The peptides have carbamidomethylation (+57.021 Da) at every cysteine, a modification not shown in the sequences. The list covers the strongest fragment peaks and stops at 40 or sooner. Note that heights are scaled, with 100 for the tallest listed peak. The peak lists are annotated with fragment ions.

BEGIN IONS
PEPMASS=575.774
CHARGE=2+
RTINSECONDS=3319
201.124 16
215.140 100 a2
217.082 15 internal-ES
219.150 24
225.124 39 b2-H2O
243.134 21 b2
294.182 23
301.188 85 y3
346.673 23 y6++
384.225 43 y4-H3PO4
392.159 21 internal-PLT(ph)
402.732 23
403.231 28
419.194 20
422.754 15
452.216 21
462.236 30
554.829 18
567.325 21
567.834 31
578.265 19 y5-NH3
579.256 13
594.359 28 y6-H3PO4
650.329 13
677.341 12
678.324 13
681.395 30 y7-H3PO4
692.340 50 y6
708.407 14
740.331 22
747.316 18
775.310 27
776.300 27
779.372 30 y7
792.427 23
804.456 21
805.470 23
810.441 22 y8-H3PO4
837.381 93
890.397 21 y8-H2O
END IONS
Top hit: ELESPLT(ph)PGK - 99%
Stretches of unproven order: E1-L2, P5-T7, P8-K10

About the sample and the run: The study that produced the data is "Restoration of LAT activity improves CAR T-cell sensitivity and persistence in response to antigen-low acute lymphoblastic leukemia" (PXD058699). The sample was sourced from Homo sapiens. Recorded for this sample: strain: Jurkat (CD22BBz CAR clone) co-incubated with NALM6; material: cells; time: 15 min co-incubation; extract: phosphopeptides (TiO2 and Fe-NTA enrichment); fraction: high pH fraction 11. Digestion protease: trypsin. Which instrument and fragmentation? Q Exactive HF-X and HCD.